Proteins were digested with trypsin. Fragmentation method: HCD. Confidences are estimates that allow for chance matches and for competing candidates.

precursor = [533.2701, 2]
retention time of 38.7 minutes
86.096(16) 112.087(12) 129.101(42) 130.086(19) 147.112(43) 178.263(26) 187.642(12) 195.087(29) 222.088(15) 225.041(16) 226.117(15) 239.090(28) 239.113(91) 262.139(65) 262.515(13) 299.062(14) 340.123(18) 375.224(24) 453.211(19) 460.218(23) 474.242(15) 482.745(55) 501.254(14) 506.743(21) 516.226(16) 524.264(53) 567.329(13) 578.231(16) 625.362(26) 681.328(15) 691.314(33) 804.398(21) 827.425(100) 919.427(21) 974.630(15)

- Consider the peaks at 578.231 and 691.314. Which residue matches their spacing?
  Observed difference: 113.083. Matching residue: leucine or isoleucine (L/I). Residue mass: 113.084.

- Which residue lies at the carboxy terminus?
  It is lysine (K).

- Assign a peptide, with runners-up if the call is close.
  THSDHIIDK
P(correct): 99%

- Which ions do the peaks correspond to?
  827.425 -> y7+ | 239.113 -> b2+ | 262.139 -> y2+ | 482.745 -> y8++ | 524.264 -> precursor-H2O++ | 147.112 -> y1+ | 129.101 -> y1-H2O+ | 691.314 -> b6+ | 625.362 -> y5+ | 375.224 -> y3+ | 460.218 -> b8++ | 919.427 -> b8+ | 804.398 -> b7+ | 130.086 -> y1-NH3+ | 453.211 -> int SDHI | 340.123 -> int HSD | 86.096 -> immonium L/I | 578.231 -> b5+

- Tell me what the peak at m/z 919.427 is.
  Ion: b8+. m/z: 919.427. Corresponds to the first 8 residues (THSDHIID), charge 1+.